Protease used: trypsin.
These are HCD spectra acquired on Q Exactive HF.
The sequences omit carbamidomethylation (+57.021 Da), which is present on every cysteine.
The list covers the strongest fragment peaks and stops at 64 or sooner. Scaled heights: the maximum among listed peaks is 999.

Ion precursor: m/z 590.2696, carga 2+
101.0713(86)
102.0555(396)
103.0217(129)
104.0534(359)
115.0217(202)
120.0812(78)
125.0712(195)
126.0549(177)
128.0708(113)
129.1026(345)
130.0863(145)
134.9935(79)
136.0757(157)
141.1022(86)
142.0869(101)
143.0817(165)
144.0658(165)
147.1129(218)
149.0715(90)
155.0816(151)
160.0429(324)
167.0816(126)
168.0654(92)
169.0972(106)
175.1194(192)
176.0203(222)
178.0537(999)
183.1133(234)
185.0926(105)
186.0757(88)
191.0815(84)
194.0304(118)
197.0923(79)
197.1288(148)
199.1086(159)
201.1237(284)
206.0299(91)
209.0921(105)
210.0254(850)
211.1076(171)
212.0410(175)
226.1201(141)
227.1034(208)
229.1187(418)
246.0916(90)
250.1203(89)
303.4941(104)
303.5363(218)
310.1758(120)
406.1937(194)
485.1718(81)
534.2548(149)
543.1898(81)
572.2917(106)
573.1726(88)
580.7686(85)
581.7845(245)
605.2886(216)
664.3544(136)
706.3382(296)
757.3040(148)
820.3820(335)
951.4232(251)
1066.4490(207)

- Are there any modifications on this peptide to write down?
  No modifications to list.

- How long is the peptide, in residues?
  11 residues.

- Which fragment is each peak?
  * 101.0713 = immonium Q
* 104.0534 = immonium M
* 129.1026 = y1-H2O
* 130.0863 = y1-NH3
* 147.1129 = y1
* 201.1237 = a2
* 211.1076 = b2-H2O
* 229.1187 = b2
* 406.1937 = y4
* 534.2548 = y5
* 605.2886 = y6
* 706.3382 = y7
* 820.3820 = y8
* 951.4232 = y9
* 1066.4490 = y10

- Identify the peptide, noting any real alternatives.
  #1 LDMNTAQGSDK	high, 99%

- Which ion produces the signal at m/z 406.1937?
  Peak m/z 406.1937 -> y4: the last 4 residues (GSDK), charge 1+.